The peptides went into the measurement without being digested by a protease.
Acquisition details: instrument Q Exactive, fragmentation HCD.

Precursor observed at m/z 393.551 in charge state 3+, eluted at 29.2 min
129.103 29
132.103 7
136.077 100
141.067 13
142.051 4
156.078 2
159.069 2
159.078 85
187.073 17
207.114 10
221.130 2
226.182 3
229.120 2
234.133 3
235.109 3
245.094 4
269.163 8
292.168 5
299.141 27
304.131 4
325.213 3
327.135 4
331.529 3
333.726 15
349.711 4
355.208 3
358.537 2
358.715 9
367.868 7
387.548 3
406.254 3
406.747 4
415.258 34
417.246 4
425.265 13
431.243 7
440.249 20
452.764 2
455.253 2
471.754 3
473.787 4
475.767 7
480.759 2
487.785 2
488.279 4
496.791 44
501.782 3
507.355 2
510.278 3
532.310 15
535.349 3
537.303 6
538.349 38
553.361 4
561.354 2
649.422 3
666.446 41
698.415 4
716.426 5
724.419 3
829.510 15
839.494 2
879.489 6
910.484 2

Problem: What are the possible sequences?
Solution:
1. DAYYKLRHI | almost certain

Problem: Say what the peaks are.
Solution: 132.103 is y1, 136.077 is immonium Y, 159.078 is a2, 187.073 is b2, 207.114 is int(AY-CO), 235.109 is int(AY), 269.163 is y2, 292.168 is int(YK), 299.141 is int(YY-CO), 325.213 is y5-NH3^2, 327.135 is int(YY), 331.529 is y7^3, 333.726 is y5^2, 355.208 is y8^3, 387.548 is precursor-H2O^3, 406.747 is y6-NH3^2, 415.258 is y6^2, 425.265 is y3, 488.279 is y7-NH3^2, 496.791 is y7^2, 532.310 is y8^2, 535.349 is int(KLRH), 538.349 is y4, 561.354 is int(YKLR), 649.422 is y5-NH3, 666.446 is y5, 829.510 is y6, 910.484 is b7